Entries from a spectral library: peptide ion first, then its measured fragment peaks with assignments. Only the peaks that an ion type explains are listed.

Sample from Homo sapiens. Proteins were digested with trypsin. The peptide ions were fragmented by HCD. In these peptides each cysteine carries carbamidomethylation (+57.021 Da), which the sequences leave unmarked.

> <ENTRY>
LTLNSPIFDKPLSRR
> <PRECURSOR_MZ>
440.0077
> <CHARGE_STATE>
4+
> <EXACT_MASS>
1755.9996
       m/z       Int. Annotation
   120.081          7     imm(F)
   173.129          3 internal LS-CO
   174.088          7 internal NS-CO
   175.119         14         y1
   183.113         10 internal LS-H2O
   183.149          9 internal PI-CO
   187.144        100         a2
   197.129         19     b2-H2O
   200.140          4 internal LN-CO
   201.124          4 internal LS
   202.083          8 internal NS
   211.144          5 internal PI
   215.139         41         b2
   228.135         22 internal LN
   297.156          3 internal LNS-H2O
   310.213          5     b3-H2O
   315.167          9 internal LNS
   378.746         34       y6^2
   410.243          4      y10^3
   436.262          5       y7^2
   473.239         12 internal PIFD
   509.794         19       y8^2
   511.290          7     b5-H2O
   529.304          3         b5
   566.337          8       y9^2
   608.342          3     b6-H2O
   611.366          3     y5-NH3
   614.862         34      y10^2
   628.391          5         y5
   649.869          3  y11-NH3^2
   658.379         26      y11^2
   706.393          3  y12-H2O^2
   706.891         10  y12-NH3^2
   715.400         33      y12^2
   756.486         15         y6
$$$$
Confidence in the match: 99%